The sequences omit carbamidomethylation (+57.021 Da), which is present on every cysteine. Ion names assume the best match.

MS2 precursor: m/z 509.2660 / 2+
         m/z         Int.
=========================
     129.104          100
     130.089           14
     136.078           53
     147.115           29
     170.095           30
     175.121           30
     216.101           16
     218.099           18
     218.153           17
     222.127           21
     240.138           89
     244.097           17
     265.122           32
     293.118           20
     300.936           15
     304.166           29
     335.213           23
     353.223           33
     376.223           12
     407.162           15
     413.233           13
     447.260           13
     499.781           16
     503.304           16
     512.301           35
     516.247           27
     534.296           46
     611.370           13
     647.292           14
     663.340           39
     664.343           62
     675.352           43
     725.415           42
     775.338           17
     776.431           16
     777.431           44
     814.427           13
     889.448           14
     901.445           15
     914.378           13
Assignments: y1 +R = 175.121 | y3 +TH = 413.233 | y4 +V = 512.301 | y5 +V = 611.370 | y6 +N = 725.415 | b2 +YE = 293.118 | b3 +N = 407.162 | a2 = 265.122 | immonium Y = 136.078
Shortlist:
- YENVVTHR (confidence 0.99)
Mods: none
Error: +13.3 ppm
Species: Brochothrix thermosphacta

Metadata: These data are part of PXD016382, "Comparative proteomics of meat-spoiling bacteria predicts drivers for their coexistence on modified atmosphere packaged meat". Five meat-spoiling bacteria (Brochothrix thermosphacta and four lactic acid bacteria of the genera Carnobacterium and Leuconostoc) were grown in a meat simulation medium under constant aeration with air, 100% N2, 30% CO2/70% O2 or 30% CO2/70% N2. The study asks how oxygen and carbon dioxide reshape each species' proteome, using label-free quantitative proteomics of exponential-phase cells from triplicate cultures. Proteins were digested with trypsin. How were the spectra acquired? On Q Exactive HF-X, using HCD.